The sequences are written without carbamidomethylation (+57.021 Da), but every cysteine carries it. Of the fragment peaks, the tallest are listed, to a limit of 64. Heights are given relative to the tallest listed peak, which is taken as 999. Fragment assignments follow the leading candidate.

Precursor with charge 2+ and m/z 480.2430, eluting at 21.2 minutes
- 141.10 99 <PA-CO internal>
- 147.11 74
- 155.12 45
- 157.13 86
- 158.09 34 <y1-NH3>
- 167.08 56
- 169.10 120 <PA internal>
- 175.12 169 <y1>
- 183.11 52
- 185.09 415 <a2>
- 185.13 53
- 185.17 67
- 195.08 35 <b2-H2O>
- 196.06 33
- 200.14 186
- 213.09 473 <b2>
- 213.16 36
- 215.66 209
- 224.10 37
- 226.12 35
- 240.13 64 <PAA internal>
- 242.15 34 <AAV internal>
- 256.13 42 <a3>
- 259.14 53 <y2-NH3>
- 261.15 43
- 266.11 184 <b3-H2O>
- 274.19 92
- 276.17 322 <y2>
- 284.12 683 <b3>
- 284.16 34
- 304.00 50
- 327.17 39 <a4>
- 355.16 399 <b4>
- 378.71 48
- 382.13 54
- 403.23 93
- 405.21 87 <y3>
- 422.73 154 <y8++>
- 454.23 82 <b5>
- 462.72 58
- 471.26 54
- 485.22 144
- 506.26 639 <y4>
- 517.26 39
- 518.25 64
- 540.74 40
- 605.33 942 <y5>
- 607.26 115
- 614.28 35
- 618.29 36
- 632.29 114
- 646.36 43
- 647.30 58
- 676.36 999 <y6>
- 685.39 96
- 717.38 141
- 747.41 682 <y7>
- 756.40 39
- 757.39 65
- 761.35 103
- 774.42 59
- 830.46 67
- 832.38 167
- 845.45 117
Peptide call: DPAAVTETR
ID confidence: 99%
PTMs: none | Molecular formula: C39H66N12O16 | Share of listed intensity explained: 69% | Backbone bonds with an ion: 8 of 8 | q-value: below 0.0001 | Precursor neutral mass: 958.471 Da
Probable co-eluting peptide: NIDEHANEDVER (3+, m/z 480.88): y3 403.23, y5 647.30, y6 761.35, y7 832.38

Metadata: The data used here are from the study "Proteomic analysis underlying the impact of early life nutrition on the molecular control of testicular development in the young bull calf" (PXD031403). Biological source: Bos taurus. Testis tissue homogenized, digested with PreOmics iST kit; label-free DDA on Q Exactive HF-X with M-Class UPLC, C18 column, 85 min gradient. The sample was digested using trypsin. Fragmentation was carried out by HCD.